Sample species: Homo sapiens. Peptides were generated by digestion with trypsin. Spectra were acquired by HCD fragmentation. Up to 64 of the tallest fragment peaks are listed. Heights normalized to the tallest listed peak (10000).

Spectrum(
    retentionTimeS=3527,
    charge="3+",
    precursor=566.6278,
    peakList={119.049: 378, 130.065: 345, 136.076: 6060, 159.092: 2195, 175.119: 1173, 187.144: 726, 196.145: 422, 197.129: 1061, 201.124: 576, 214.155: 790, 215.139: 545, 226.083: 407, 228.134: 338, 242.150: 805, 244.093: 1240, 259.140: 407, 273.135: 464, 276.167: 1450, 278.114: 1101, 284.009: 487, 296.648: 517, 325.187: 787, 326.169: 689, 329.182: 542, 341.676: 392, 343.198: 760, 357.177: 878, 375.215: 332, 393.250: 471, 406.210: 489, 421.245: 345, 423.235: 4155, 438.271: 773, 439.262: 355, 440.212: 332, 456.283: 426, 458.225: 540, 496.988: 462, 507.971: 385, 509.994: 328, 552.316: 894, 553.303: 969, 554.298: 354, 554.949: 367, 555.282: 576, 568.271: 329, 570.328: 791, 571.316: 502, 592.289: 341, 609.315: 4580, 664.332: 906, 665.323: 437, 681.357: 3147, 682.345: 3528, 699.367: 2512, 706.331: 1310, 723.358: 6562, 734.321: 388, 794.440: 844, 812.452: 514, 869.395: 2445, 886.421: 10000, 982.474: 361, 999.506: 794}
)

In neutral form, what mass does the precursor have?
1696.862 Da [(m/z − 1.00728) × 3].

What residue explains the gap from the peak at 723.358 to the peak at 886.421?
Gap: 163.063 | Match: tyrosine (Y) | Residue mass: 163.063

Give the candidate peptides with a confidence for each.
  QLTLNEIYNWFTR (0.99)

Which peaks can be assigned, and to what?
175.119	y_1
276.167	y_2
423.235	y_3
609.315	y_4
723.358	y_5
886.421	y_6
999.506	y_7
242.150	b_2
343.198	b_3
456.283	b_4
570.328	b_5
699.367	b_6
812.452	b_7
259.140	y_2-NH3
406.210	y_3-NH3
592.289	y_4-NH3
296.648	y_4-NH3++
706.331	y_5-NH3
869.395	y_6-NH3
982.474	y_7-NH3
325.187	b_3-H2O
326.169	b_3-NH3
438.271	b_4-H2O
552.316	b_5-H2O
553.303	b_5-NH3
681.357	b_6-H2O
682.345	b_6-NH3
794.440	b_7-H2O
214.155	a_2
187.144	internal-LT-CO
197.129	internal-LT-H2O
215.139	internal-LT
226.083	internal-NE-H2O
228.134	internal-LN
244.093	internal-NE
278.114	internal-YN
329.182	internal-TLN
357.177	internal-LNE
458.225	internal-TLNE
136.076	imm(Y)
159.092	imm(W)

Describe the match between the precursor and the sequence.
Theory gives m/z 566.6264; the error is then +2.5 ppm.

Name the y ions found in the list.
y1, y2, y3, y4, y5, y6 and y7.

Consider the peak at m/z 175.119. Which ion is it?
At m/z 175.119: y_1, corresponding to the last residue (R), charge 1+.